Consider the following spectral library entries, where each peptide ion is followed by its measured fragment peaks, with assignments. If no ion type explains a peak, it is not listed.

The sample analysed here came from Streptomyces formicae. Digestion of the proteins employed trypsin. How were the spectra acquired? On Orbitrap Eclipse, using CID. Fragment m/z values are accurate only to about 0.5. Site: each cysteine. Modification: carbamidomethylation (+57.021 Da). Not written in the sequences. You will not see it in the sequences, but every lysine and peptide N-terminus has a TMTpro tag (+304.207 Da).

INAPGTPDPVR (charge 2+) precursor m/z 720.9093
#1 353.2 = 4 [y3-18]
#2 371.2 = 66 [y3]
#3 372.2 = 3 [y3 iso1]
#4 390.3 = 5 [a1]
#5 418.3 = 11 [b1]
#6 532.4 = 8 [b2]
#7 575.3 = 3 [a3]
#8 583.4 = 4 [y5]
#9 603.4 = 25 [b3]
#10 711.9 = 12 [p-18^2+]
#11 838.5 = 13 [y8]
#12 839.4 = 2 [y8 iso1]
#13 858.5 = 13 [b6]
#14 909.5 = 5 [y9]
#15 1023.5 = 21 [y10]
#16 1024.5 = 4 [y10 iso1]
#17 1052.5 = 2 [b8-18]
#18 1053.5 = 3 [b8-17]
#19 1070.6 = 100 [b8]
#20 1071.5 = 12 [b8 iso1]
#21 1266.7 = 5 [b10]
#22 1267.7 = 2 [b10 iso1]
Match confidence: confident

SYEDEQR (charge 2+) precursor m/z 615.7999
#1 286.1 = 11 [y2-17]
#2 303.1 = 53 [y2]
#3 392.2 = 4 [b1]
#4 414.3 = 6 [y3-18]
#5 415.2 = 6 [y3-17]
#6 432.2 = 84 [y3]
#7 547.3 = 23 [y4]
#8 555.3 = 7 [b2]
#9 606.8 = 88 [p-18^2+]
#10 684.4 = 25 [b3]
#11 685.4 = 4 [b3 iso1]
#12 799.4 = 100 [b4]
#13 900.4 = 5 [a5]
#14 928.4 = 93 [b5]
#15 1056.4 = 11 [b6]
Match confidence: confident

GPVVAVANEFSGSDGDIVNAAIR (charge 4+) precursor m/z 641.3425
#1 288.2 = 35 [y2]
#2 359.2 = 33 [y3]
#3 430.3 = 24 [y4]
#4 527.3 = 18 [y5-17]
#5 544.3 = 100 [y5]
#6 545.3 = 39 [y5 iso1]
#7 558.4 = 45 [b3]
#8 594.3 = 27 [y12^2+]
#9 657.4 = 36 [b4]
#10 688.4 = 45 [b11^2+]
#11 711.3 = 61 [y14^2+]
#12 728.5 = 58 [b5]
#13 729.3 = 18 [b5 iso1]
#14 827.6 = 33 [b6]
#15 832.8 = 39 [y16^2+]
#16 868.8 = 42 [y17^2+]
Match confidence: confident

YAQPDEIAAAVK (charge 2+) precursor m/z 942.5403
#1 440.3 = 7 [a1]
#2 451.4 = 34 [y1]
#3 452.3 = 3 [y1 iso1]
#4 468.3 = 22 [b1]
#5 539.3 = 23 [b2]
#6 550.4 = 22 [y2]
#7 621.5 = 22 [y3]
#8 639.4 = 9 [a3]
#9 667.4 = 75 [b3]
#10 668.4 = 9 [b3 iso1]
#11 692.5 = 19 [y4]
#12 763.5 = 26 [y5]
#13 876.6 = 13 [y6]
#14 877.6 = 2 [y6 iso1]
#15 879.4 = 28 [b5]
#16 880.4 = 6 [b5 iso1]
#17 987.6 = 3 [y7-18]
#18 1005.6 = 24 [y7]
#19 1006.6 = 5 [y7 iso1]
#20 1008.5 = 18 [b6]
#21 1009.6 = 3 [b6 iso1]
#22 1120.6 = 4 [y8]
#23 1121.6 = 26 [b7]
#24 1122.5 = 6 [b7 iso1]
#25 1192.6 = 22 [b8]
#26 1193.6 = 6 [b8 iso1]
#27 1199.7 = 3 [y9-18]
#28 1217.7 = 100 [y9]
#29 1218.7 = 24 [y9 iso1]
#30 1263.6 = 26 [b9]
#31 1264.7 = 6 [b9 iso1]
#32 1327.7 = 3 [y10-18]
#33 1328.7 = 8 [y10-17]
#34 1334.7 = 33 [b10]
#35 1335.6 = 8 [b10 iso1]
#36 1345.8 = 13 [y10]
#37 1346.7 = 3 [y10 iso1]
#38 1416.8 = 26 [y11]
#39 1417.7 = 9 [y11 iso1]
#40 1433.7 = 44 [b11]
#41 1434.7 = 12 [b11 iso1]
Match confidence: confident

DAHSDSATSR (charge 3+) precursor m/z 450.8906
#1 244.1 = 5 [y2-18]
#2 314.6 = 19 [b3^2+]
#3 358.2 = 13 [b4^2+]
#4 415.7 = 16 [b5^2+]
#5 420.3 = 75 [b1]
#6 421.2 = 10 [b1 iso1]
#7 434.2 = 7 [y4]
#8 445.0 = 100 [p-18^3+]
#9 457.2 = 29 [y9-18^2+]
#10 466.2 = 59 [y9^2+]
#11 491.3 = 17 [b2]
#12 521.3 = 11 [y5]
#13 522.3 = 3 [y5 iso1]
#14 628.3 = 7 [b3]
#15 636.3 = 12 [y6]
#16 723.3 = 29 [y7]
#17 724.3 = 9 [y7 iso1]
Match confidence: confident

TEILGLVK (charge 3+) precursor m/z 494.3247
#1 275.7 = 5 [y2^2+]
#2 332.3 = 3 [y3^2+]
#3 360.7 = 5 [y4^2+]
#4 381.2 = 4 [b4^2+]
#5 409.7 = 18 [b5^2+]
#6 451.3 = 100 [y1]
#7 452.3 = 14 [y1 iso1]
#8 466.3 = 97 [b6^2+]
#9 515.8 = 92 [b7^2+]
#10 550.4 = 47 [y2]
#11 551.4 = 7 [y2 iso1]
#12 648.4 = 3 [b3]
#13 720.5 = 3 [y4]
#14 761.5 = 6 [b4]
#15 762.4 = 2 [b4 iso1]
#16 818.5 = 27 [b5]
#17 819.4 = 7 [b5 iso1]
#18 931.6 = 9 [b6]
#19 932.6 = 3 [b6 iso1]
Match confidence: confident